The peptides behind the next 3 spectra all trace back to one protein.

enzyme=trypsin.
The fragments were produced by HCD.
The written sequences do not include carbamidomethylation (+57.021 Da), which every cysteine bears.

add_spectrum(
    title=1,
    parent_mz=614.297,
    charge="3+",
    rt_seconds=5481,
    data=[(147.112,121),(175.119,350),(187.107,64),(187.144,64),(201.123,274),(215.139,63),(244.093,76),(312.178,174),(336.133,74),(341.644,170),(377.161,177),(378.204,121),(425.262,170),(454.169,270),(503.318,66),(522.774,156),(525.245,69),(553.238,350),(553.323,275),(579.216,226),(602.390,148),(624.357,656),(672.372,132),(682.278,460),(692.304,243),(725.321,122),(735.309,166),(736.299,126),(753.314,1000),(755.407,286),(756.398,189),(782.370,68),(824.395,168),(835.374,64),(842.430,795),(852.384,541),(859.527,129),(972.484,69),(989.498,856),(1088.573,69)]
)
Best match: HSDNVEAVFSMAQIHR, very strong, 99%
Annotated peaks: 175.12 (y1); 312.18 (y2); 425.26 (y3); 553.32 (y4); 624.36 (y5); 755.41 (y6); 378.20 (y6^2); 842.43 (y7); 989.50 (y8); 1088.57 (y9); 454.17 (b4); 553.24 (b5); 682.28 (b6); 341.64 (b6^2); 753.31 (b7); 377.16 (b7^2); 852.38 (b8); 735.31 (b7-18); 736.30 (b7-17); 525.25 (a5); 725.32 (a7); 824.40 (a8)

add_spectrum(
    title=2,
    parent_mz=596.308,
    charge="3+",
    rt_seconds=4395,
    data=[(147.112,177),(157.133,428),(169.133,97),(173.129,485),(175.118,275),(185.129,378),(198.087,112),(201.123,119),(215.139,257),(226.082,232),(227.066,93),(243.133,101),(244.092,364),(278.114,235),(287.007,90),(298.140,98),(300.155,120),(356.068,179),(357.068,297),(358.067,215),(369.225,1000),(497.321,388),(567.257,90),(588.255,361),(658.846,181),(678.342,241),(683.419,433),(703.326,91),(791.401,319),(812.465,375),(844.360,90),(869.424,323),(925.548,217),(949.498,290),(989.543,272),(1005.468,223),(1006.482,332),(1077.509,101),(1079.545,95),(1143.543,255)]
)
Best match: QDVQNYNLESVKPPR, very strong, 99%
Annotated peaks: 175.12 (y1); 369.23 (y3); 497.32 (y4); 683.42 (y6); 812.47 (y7); 925.55 (y8); 658.85 (y11^2); 244.09 (b2); 226.08 (b2-18); 227.07 (b2-17); 567.26 (b5-18); 844.36 (b7-18)

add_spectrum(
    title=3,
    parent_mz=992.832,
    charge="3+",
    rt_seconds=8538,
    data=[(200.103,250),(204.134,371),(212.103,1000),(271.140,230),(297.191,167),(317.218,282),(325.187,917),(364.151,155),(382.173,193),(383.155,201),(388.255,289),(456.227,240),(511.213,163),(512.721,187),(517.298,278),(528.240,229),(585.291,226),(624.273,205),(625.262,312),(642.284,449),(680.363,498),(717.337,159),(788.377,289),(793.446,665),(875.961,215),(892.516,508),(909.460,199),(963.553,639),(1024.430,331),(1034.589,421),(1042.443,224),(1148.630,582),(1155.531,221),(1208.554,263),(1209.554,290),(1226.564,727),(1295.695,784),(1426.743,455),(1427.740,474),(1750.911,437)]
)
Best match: QAAQENPTDSLAPNLMFNAAVLYEALGK, very strong, 99%
Annotated peaks: 204.13 (y2); 317.22 (y3); 388.26 (y4); 517.30 (y5); 680.36 (y6); 793.45 (y7); 892.52 (y8); 963.55 (y9); 1034.59 (y10); 1148.63 (y11); 1295.70 (y12); 1426.74 (y13); 1750.91 (y16); 875.96 (y16^2); 200.10 (b2); 271.14 (b3); 528.24 (b5); 642.28 (b6); 1042.44 (b10); 1155.53 (b11); 1226.56 (b12); 382.17 (b4-17); 511.21 (b5-17); 624.27 (b6-18); 625.26 (b6-17); 1024.43 (b10-18); 1208.55 (b12-18); 212.10 (int. NP); 325.19 (int. PNL); 364.15 (int. YEA); 456.23 (int. PNLM); 585.29 (int. PTDSLA); 717.34 (int. PNLMFN); 1209.55 (b12-18 isotope); 1427.74 (y13 isotope)

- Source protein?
  Adventurous gliding motility protein U (B9G79_14345, A0A1Z3NB59, Bdellovibrio bacteriovorus).

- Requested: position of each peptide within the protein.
  QDVQNYNLESVKPPR (74-88), QAAQENPTDSLAPNLMFNAAVLYEALGK (773-800), HSDNVEAVFSMAQIHR (818-833).

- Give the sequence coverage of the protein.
  Coverage = 59/1066 residues = 6%.